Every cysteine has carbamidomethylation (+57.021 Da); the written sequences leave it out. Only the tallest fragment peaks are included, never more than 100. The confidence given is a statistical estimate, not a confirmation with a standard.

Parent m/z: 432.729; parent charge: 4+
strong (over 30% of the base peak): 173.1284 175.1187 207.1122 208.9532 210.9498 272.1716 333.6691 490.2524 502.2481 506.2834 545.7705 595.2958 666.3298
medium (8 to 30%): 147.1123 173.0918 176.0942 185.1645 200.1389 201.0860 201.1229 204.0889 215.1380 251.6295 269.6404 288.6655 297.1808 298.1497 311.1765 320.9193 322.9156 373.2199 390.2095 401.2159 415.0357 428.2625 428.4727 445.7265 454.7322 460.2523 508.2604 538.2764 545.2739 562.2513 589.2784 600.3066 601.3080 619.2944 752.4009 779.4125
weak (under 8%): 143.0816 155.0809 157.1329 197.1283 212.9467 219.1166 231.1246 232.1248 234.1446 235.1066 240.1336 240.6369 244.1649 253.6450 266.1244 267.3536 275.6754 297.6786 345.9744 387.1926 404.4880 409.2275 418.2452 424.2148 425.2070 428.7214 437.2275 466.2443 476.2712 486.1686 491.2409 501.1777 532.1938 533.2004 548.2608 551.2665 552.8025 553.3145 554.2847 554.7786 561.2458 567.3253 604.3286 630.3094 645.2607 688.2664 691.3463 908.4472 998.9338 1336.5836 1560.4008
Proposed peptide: (+43.01)-KHQALQAEIAGHEPR [0.99]
Molecular formula: C73H118N26O23 | Monoisotopic mass: 1726.8863 Da | Share of listed intensity explained: 37% | Bonds covered: 12 of 14 | Source protein: Spectrin alpha chain, non-erythrocytic 1 (SPTAN1, Q13813) | Position in protein: 825-839 | Organism: Homo sapiens
Peak annotations:
y2	272.1716
y6	666.3298
y5	595.2958
y10-NH3^2+	545.7705
y1	175.1187
y9^2+	490.2524
y6^2+	333.6691
y4^2+	269.6404
y7	779.4125
y7^2+	390.2095
y10-H2O^2+	545.2739
y5^2+	298.1497
y4	538.2764
y8^2+	454.7322
y3	401.2159
b5^2+	311.1765
y8-H2O^2+	445.7265
b4	508.2604
parent-NH3^4+	428.4727
y8	908.4472
int. AGH	266.1244
b5-NH3	604.3286
y10^2+	554.2847
b8-H2O^2+	466.2443
a3	409.2275
b4-NH3	491.2409
b3^2+	219.1166
parent-NH3^4+ iso1	428.7214
b3	437.2275

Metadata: Derived from Homo sapiens. The sample: strain: NB4; material: cells; medium: RPMI-1640; method: label-free nanoLC-MS/MS, Q Exactive, Top10 HCD. The digest was prepared with trypsin. The experiment used HCD for fragmentation.